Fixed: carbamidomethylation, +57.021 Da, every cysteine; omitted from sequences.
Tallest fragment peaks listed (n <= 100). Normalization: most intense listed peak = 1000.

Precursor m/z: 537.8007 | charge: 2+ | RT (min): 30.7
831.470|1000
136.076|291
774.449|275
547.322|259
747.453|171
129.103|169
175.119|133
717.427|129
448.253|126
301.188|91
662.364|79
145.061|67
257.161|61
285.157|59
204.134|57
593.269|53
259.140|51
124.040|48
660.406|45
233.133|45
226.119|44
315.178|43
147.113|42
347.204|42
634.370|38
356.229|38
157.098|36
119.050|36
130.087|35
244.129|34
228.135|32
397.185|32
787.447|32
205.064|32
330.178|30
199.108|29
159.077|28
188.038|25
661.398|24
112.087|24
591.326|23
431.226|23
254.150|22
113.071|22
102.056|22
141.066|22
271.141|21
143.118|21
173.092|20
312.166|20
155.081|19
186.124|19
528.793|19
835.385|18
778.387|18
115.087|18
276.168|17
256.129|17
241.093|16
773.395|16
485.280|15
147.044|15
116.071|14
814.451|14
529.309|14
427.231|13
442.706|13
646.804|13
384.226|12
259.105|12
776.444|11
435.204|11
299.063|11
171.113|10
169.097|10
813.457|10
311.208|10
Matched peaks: 175.119 -> y1; 276.168 -> y2; 347.204 -> y3; 448.253 -> y4; 547.322 -> y5; 660.406 -> y6; 717.427 -> y7; 774.449 -> y8; 831.470 -> y9; 145.061 -> b2; 244.129 -> b3; 259.140 -> y2-NH3; 330.178 -> y3-NH3; 431.226 -> y4-NH3; 529.309 -> y5-H2O; 813.457 -> y9-H2O; 814.451 -> y9-NH3; 485.280 -> y11-H2O++; 226.119 -> b3-H2O; 397.185 -> b6-H2O; 528.793 -> precursor-H2O++; 129.103 -> GV-CO internal; 143.118 -> GI-CO internal; 155.081 -> TA-H2O internal; 157.098 -> GV internal; 171.113 -> GI internal; 173.092 -> TA internal; 228.135 -> GGI internal; 271.141 -> GVGG internal; 285.157 -> GGGI internal; 112.087 -> immonium R-NH3
Match: SGVGGGIVTATR - 99%
Mods: none | Chemical formula: C44H79N15O16 | Precursor mass error: +3.6 ppm | Bond coverage: 10 of 11 | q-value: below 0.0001 | Source protein: Glutaminase (glsA, A0AAE6IWG0) | Location: 260-271 | Order not fixed by the main ion series: S1-G2

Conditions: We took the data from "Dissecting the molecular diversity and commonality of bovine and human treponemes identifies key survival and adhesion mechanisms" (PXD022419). Recorded for this sample: material: cell pellet. Proteolytic enzyme: trypsin. MS instrument: Q Exactive.